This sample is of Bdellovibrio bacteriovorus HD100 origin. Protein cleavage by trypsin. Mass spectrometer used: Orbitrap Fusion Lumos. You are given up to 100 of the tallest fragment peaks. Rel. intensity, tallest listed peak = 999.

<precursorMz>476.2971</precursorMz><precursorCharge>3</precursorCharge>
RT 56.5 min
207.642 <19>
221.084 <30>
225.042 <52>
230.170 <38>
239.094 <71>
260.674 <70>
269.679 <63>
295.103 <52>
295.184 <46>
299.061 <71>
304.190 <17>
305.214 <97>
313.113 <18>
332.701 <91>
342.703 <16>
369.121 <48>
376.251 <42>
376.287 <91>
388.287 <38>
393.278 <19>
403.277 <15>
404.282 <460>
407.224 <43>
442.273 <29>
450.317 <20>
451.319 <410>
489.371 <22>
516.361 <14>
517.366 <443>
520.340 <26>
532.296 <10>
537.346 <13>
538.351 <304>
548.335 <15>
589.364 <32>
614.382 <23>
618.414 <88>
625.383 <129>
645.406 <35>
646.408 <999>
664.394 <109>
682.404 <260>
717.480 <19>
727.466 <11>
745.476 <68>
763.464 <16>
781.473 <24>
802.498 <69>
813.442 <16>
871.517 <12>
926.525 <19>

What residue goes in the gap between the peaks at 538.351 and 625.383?
They sit 87.032 apart, and that matches serine (S) (residue mass 87.032).

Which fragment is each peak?
y2-18^2: 260.674
y2^2: 269.679
y3-18^2: 304.190
cleaved tag: 305.214
y4-18^2: 332.701
a1: 376.287
b1: 404.282
y1: 451.319
a2: 489.371
b2: 517.366
y2-18: 520.340
y2: 538.351
a3: 618.414
y3: 625.383
b3: 646.408
y4-18: 664.394
y4: 682.404
a4: 717.480
b4-18: 727.466
b4: 745.476
y5-18: 763.464
y5: 781.473
b5: 802.498
b6-18: 871.517

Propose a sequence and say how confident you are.
(+304.21)-VIEVGSSK(+304.21)
Reliability: 0.99

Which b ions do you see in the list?
b1, b2, b3, b4 and b5.

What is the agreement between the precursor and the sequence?
Theory gives m/z 476.2969; the error is then +0.5 ppm.

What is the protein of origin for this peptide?
Uncharacterized protein (Bd2726, Q6MJP4), residues 198 to 205.

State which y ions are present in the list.
y1, y2, y3, y4 and y5.